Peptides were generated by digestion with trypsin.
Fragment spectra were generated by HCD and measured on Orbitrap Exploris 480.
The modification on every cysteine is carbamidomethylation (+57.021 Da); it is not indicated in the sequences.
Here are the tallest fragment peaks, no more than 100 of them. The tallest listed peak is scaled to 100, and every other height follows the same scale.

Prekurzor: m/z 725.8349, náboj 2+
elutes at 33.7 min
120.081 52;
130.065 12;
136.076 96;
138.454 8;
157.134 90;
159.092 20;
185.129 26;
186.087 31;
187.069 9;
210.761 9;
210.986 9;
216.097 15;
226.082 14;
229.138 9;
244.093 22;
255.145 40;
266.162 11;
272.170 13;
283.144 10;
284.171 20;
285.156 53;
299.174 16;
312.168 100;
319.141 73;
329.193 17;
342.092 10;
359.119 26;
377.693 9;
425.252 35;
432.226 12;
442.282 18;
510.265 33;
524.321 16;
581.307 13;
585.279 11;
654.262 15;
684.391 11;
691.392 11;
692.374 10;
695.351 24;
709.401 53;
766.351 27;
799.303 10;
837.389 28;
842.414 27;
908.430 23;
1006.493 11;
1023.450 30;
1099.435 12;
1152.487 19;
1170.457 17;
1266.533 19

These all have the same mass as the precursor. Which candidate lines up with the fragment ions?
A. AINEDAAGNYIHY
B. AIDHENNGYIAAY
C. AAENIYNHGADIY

Answer: A
Matching the b and y ions to the spectrum gives 10 for A, 2 for B and 0 for C.

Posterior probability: 0.99
Labelled peaks:
m/z 319.141: y2
m/z 432.226: y3
m/z 766.351: y6
m/z 837.389: y7
m/z 908.430: y8
m/z 1023.450: y9
m/z 1152.487: y10
m/z 1266.533: y11
m/z 185.129: b2
m/z 299.174: b3
m/z 157.134: a2
m/z 359.119: int NED
m/z 136.076: Imm-Y